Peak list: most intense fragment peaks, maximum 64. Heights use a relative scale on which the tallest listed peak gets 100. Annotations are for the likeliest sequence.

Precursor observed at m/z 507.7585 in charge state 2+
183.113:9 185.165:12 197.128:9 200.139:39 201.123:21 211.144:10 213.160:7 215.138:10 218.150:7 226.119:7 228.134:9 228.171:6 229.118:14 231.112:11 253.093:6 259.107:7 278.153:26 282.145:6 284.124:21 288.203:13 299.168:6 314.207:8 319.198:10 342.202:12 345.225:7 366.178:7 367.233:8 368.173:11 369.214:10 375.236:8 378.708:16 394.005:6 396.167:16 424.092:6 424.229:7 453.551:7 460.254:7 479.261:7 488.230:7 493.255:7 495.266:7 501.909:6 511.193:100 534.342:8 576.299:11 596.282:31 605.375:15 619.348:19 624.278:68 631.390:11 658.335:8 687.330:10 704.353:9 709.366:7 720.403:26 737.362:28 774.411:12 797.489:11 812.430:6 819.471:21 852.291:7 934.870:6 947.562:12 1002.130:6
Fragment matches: {"231.11": "a2", "259.11": "b2", "278.15": "y2", "342.20": "internal DIL", "366.18": "internal HDI", "368.17": "a3", "378.71": "y6²⁺", "396.17": "b3", "479.26": "internal HDIL", "511.19": "b4", "596.28": "a5", "619.35": "y5", "624.28": "b5", "709.37": "a6", "737.36": "b6"}
Possible sequences:
#1 (-17.03)-QFHDILMK	0.99
Formula: C47H71N11O12S
Monoisotopic mass: 1013.5004 Da
Mass error: +2.0 ppm
Share of listed intensity explained: 42%
Cleavages seen: 5 of 7
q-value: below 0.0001
Protein match: Bacteriochlorophyll a protein (fmoA, Q46393)
Position in protein: 144-151
Protein's organism: Chlorobaculum tepidum

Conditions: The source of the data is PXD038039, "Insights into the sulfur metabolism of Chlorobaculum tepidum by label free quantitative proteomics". Organism of origin: Chlorobaculum tepidum TLS. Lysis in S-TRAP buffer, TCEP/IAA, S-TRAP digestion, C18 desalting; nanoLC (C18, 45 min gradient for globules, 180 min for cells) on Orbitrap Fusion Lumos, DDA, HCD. Recorded for this sample: material: whole cell lysate; time: 40 hours post incubation. Digest: trypsin. Fragmentation was carried out by HCD.